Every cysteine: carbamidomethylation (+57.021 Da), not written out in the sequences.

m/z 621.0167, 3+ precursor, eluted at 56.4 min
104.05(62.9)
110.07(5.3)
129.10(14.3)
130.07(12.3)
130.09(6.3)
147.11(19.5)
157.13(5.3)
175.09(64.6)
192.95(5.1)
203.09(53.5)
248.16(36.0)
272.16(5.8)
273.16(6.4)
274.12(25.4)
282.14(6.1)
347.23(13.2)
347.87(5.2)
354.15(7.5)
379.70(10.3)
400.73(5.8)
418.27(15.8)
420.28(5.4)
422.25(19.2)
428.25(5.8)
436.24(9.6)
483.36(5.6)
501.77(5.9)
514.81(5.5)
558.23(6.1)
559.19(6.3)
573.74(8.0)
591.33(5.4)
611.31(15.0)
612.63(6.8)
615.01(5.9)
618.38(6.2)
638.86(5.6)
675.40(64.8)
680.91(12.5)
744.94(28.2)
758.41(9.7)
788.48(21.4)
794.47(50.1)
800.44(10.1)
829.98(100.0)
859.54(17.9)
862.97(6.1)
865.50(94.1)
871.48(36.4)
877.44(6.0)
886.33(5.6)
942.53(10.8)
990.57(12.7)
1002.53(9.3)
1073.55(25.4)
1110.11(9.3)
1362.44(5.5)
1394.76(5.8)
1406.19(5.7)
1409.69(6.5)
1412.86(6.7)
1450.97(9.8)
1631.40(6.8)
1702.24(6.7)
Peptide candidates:
1. MAAVQRTLMALGSLAVTK (99%)
PTMs: none
Error: -2.3 ppm
Share of listed intensity explained: 77%
Bonds covered: 15 of 17
From protein: Transgelin (TAGLN, Q01995)
Position in protein: 123-140
Protein's organism: Homo sapiens
Order taken from the database: R6-T7, S13-L14
Matched peaks:
  104.05 imm(M)
  129.10 y1-18
  130.09 y1-17
  147.11 y1
  175.09 a2
  203.09 b2
  248.16 y2
  272.16 int(SLA)
  274.12 b3
  347.23 y3
  379.70 b7^2
  418.27 y4
  436.24 b8^2
  501.77 b9^2
  615.01 parent-18^3
  618.38 y6
  675.40 y7
  680.91 y13^2
  744.94 y14^2
  758.41 b7
  788.48 y8
  794.47 y15^2
  829.98 y16^2
  859.54 y9
  865.50 y17^2
  871.48 b8
  990.57 y10
  1002.53 b9
  1073.55 b10

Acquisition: Derived from Homo sapiens. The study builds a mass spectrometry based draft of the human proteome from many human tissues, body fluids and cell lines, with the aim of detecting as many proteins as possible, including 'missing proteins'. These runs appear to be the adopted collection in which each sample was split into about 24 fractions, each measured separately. Fragmentation = HCD.